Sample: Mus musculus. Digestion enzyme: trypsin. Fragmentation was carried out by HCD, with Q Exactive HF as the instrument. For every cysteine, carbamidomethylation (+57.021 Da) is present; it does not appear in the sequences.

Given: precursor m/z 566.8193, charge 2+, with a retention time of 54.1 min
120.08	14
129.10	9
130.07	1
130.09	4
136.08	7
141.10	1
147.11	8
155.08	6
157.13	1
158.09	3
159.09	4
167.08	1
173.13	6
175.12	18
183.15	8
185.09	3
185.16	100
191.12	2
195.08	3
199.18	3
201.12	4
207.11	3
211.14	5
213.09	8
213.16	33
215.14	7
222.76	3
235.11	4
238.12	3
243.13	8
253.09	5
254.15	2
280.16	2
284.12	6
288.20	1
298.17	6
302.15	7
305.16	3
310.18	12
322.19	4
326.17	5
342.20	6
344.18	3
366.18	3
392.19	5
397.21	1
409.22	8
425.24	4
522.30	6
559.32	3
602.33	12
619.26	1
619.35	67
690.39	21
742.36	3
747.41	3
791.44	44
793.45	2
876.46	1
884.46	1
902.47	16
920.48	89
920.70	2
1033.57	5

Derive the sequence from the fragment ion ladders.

The precursor m/z of 566.8193 at charge 2+ translates to a neutral mass of 1131.624 Da.

Beginning at water plus a proton (19.018), read the y ions from the C-terminus:
y1 175.12: +156.10 = R
y2 322.19: +147.07 = F
y3 409.22: +87.03 = S
y4 522.30: +113.08 = L/I
y5 619.35: +97.05 = P
y6 690.39: +71.04 = A
y7 791.44: +101.05 = T
y8 920.48: +129.04 = E
y9 1033.57: +113.09 = L/I
Subtract the last y ion from the whole peptide (MH+): 99.06 = V

Here is the b series, read from the N-terminus and starting from a proton (1.007):
b2 213.16: +212.15 = a gap consistent with L/I + V
b3 342.20: +129.04 = E

Peptide match VIETAPLSFR; calc. mass 1131.629 Da. The masses do not tell L from I, so that choice is not read from the ladders.

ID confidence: 99%
Ions assigned: 175.12: y1+ +R, 322.19: y2+ +F, 409.22: y3+ +S, 522.30: y4+ +L, 619.35: y5+ +P, 310.18: y5++, 690.39: y6+ +A, 791.44: y7+ +T, 920.48: y8+ +E, 1033.57: y9+ +I, 213.16: b2+ +VI, 342.20: b3+ +E, 158.09: y1-NH3+, 305.16: y2-NH3+, 392.19: y3-NH3+, 602.33: y5-NH3+, 902.47: y8-H2O+, 425.24: b4-H2O+, 185.16: a2+, 173.13: int(LS-CO), 183.15: int(PL-CO), 201.12: int(LS), 207.11: int(SF-CO), 211.14: int(PL), 215.14: int(IE-CO), 235.11: int(SF), 243.13: int(IE), 280.16: int(PLS-H2O), 298.17: int(PLS), 326.17: int(IET-H2O), 344.18: int(IET), 120.08: imm. F